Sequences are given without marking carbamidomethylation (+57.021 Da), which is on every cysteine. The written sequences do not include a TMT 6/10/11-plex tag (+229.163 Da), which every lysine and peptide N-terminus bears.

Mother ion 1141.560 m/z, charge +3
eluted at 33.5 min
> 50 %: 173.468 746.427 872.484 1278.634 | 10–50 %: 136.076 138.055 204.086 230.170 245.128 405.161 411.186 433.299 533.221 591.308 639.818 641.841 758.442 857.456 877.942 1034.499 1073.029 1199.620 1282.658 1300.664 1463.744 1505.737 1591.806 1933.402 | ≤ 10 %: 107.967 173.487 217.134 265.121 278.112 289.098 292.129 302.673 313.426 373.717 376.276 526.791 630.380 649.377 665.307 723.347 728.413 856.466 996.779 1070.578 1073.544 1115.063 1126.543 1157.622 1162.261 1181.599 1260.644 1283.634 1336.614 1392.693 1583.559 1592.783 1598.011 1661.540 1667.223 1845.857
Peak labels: y1 (376.276) | y2 (433.299) | y4 (649.377) | y5 (746.427) | y5 2+ (373.717) | y7 (1034.499) | y8 (1181.599) | y9 (1278.634) | y9 2+ (639.818) | y11 (1505.737) | b4 (630.380) | b5 (758.442) | b6 (872.484) | b8 (1070.578) | b9 (1199.620) | b10 (1300.664) | b11 (1463.744) | b12 (1591.806) | y5-H2O (728.413) | y6-H2O (856.466) | y6-NH3 (857.456) | y9-H2O (1260.644) | b10-H2O (1282.658) | b10-NH3 (1283.634) | int(PF-CO) (217.134) | int(PF) (245.128) | int(TY) (265.121) | int(YN) (278.112) | int(CQ) (289.098) | int(YQ) (292.129) | int(PFC) (405.161) | int(PFCQ) (533.221) | immonium Y (136.076) | cleaved tag (230.170)
Sequence: VGPFQNPTETYQYYNLPFCQPTDGK
Match confidence: 90%
Modified residues: only the fixed ones; Explained intensity: 67%; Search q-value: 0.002; Species: Chlamydomonas reinhardtii

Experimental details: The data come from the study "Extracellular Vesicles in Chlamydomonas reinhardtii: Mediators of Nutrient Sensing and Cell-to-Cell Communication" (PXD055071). The material is from Chlamydomonas reinhardtii. Experimental condition: material: extracellular vesicles from culture medium. Digest: trypsin. Spectra were recorded on Orbitrap Fusion using HCD fragmentation.